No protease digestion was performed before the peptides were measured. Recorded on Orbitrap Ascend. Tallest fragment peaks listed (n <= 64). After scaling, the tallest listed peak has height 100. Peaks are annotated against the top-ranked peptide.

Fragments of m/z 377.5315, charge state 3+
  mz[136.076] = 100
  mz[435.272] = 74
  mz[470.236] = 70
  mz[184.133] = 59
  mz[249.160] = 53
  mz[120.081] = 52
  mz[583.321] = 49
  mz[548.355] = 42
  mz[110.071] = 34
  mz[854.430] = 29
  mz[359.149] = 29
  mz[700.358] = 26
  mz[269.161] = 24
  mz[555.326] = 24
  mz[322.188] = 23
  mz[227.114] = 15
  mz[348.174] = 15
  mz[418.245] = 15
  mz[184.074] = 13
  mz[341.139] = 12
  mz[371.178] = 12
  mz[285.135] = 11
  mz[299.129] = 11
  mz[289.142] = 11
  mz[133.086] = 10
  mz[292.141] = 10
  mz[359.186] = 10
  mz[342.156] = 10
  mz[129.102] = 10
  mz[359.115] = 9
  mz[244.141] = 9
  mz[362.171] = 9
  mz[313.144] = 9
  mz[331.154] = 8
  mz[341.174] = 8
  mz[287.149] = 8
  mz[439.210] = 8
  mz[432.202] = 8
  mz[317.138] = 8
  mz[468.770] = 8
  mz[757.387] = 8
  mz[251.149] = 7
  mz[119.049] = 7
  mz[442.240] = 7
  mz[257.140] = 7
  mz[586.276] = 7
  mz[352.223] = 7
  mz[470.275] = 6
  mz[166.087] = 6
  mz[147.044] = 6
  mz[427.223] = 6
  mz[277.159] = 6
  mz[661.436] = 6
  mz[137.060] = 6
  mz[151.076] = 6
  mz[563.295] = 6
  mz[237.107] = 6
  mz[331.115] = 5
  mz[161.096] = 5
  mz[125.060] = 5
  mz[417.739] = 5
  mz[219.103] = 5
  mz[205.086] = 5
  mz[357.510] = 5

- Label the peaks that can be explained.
  269.161 [y2 +HL], 563.295 [y4 +FF], 700.358 [y5 +H], 757.387 [y6 +G], 854.430 [y7 +P], 277.159 [b2 +YL], 251.149 [y2-H2O], 249.160 [a2], 292.141 [int(PGH)], 342.156 [int(GHF)], 432.202 [int(HFF)], 439.210 [int(PGHF)], 586.276 [int(PGHFF)], 110.071 [imm H], 120.081 [imm F], 136.076 [imm Y]

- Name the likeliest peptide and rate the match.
  #1 YLPGHFFHL (confidence 99%)
Looks chimeric with: SRPELIFRL (3+), giving 244.141 [b2], 435.272 [y3], 470.236 [b4], 548.355 [y4], 583.321 [b5], 661.436 [y5]